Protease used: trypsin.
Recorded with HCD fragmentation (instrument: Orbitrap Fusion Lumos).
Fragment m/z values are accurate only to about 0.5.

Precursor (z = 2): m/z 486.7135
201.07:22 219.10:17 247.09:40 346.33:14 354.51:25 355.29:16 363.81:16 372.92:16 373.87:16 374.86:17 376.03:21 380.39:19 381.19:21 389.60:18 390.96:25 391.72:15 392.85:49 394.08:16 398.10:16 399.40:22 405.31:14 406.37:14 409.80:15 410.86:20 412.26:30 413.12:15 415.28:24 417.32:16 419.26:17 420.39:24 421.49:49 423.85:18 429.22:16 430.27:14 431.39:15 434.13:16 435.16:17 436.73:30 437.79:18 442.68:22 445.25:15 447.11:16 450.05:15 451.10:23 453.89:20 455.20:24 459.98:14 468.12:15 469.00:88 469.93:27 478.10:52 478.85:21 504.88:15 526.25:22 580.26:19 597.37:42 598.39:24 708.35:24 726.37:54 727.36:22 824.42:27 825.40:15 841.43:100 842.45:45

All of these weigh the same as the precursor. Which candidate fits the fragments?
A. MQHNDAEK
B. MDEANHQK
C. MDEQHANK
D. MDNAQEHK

Option B. Matched b and y ions: 2 for A, 10 for B, 8 for C and 6 for D.

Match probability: 0.95
Explained peaks: {"y3 +HQK": 412.26, "y4 +N": 526.25, "y5 +A": 597.37, "y6 +E": 726.37, "y6²⁺": 363.81, "y7 +D": 841.43, "y7²⁺": 421.49, "b2 +MD": 247.09, "b3 +E": 376.03, "b4 +A": 447.11, "y5-NH3": 580.26, "y6-H2O": 708.35, "y7-NH3": 824.42, "a2": 219.10, "parent-H2O²⁺": 478.10, "y6 isotope": 727.36, "y7-NH3 isotope": 825.40, "y7 isotope": 842.45}